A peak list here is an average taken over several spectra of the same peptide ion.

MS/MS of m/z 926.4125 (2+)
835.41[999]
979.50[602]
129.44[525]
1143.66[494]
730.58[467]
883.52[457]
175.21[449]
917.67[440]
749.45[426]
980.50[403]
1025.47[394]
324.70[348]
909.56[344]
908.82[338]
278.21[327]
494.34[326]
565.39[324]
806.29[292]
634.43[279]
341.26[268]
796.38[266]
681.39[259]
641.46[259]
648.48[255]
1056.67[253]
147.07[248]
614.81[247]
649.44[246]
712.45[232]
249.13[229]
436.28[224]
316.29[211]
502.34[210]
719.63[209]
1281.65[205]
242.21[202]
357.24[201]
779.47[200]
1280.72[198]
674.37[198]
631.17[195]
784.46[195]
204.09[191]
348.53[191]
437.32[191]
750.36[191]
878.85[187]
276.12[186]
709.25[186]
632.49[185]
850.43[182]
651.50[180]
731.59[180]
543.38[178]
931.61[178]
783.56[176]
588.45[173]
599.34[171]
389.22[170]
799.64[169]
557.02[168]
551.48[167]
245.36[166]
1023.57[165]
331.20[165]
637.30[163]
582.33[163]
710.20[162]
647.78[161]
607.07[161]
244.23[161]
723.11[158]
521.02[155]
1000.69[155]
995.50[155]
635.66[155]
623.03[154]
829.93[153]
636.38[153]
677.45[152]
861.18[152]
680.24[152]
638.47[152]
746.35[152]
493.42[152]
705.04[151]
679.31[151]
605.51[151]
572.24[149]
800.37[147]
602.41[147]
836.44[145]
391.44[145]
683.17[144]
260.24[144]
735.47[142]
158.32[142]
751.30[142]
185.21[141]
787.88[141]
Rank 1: LQDSQHSESQFASEMK (confident)
Modifications: none
Calculated monoisotopic mass: 1850.8105 Da
Share of listed intensity explained: 21%
Bond coverage: 11 of 15
Peak assignments: 1143.66: y10; 917.67: prec-H2O++; 278.21: y2; 494.34: y4; 565.39: y5; 796.38: b7; 681.39: a6; 1056.67: y9; 147.07: y1; 712.45: y6; 242.21: b2; 357.24: b3; 779.47: b7-NH3; 1280.72: y11; 709.25: b6; 995.50: b9-NH3; 705.04: y12++; 572.24: b5; 260.24: y2-H2O

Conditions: Biological source: Zea mays. Peptides were fragmented with HCD. Fragment m/z values are accurate only to about 0.5.